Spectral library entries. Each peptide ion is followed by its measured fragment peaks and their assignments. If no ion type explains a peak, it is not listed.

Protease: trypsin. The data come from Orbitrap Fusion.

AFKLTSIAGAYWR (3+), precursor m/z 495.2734
129.065 (4) internal AG
136.075 (9) imm(Y)
157.133 (13) internal IA-CO
175.118 (8) y1
185.128 (6) internal IA
191.117 (7) a2
262.635 (7) y3++
344.172 (8) y2-NH3
361.198 (17) y2
430.268 (4) internal KLTS
460.293 (5) b4
524.262 (37) y3
561.337 (3) b5
595.300 (25) y4
630.362 (15) b6-H2O
633.352 (3) y11++
648.371 (28) b6
652.320 (100) y5
723.358 (63) y6
743.441 (6) b7-H2O
761.455 (15) b7
889.520 (3) b9
Chance of being right: 99%

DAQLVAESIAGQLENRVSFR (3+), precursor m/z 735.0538
159.075 (7) a2
175.118 (4) y1
187.070 (8) b2
201.122 (19) internal SI
297.119 (3) b3-H2O
315.129 (22) b3
400.219 (3) a4
428.213 (19) b4
527.283 (6) b5
603.321 (6) y10++
638.842 (8) y11++
695.380 (8) y12++
738.899 (20) y13++
803.421 (24) y14++
830.423 (3) y15-NH3++
838.939 (100) y15++
888.472 (72) y16++
945.015 (40) y17++
1009.044 (5) y18++
1188.622 (3) y10-NH3
Chance of being right: 99%